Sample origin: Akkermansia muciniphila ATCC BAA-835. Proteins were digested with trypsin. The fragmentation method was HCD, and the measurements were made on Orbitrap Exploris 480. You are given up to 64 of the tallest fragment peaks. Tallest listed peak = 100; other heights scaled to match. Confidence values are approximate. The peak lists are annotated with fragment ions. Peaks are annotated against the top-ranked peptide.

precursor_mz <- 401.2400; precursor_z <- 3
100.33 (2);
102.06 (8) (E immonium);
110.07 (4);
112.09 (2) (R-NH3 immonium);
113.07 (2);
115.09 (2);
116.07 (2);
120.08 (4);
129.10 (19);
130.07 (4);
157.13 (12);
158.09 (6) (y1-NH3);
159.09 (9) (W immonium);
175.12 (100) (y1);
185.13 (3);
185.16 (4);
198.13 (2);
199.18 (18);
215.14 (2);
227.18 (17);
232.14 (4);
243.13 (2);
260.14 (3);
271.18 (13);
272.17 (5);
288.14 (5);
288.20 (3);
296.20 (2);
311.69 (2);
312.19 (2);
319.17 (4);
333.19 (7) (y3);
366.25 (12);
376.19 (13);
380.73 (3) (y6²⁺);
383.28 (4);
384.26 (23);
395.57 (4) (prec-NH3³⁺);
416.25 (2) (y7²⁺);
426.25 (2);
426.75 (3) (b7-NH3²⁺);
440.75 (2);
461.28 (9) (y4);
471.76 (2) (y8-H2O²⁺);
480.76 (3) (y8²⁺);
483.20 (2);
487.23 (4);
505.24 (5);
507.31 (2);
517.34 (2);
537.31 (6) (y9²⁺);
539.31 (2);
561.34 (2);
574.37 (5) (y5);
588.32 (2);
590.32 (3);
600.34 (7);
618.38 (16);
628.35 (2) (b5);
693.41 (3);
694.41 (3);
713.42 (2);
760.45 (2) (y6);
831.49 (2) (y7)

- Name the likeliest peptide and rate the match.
  KLEAWLKASR
Match probability: 0.99
Likely co-fragmented peptide: KTAIAHAWLTEGSGR (4+), giving 232.14: y2 | 319.17: y3 | 376.19: y4 | 505.24: y5 | 693.41: b7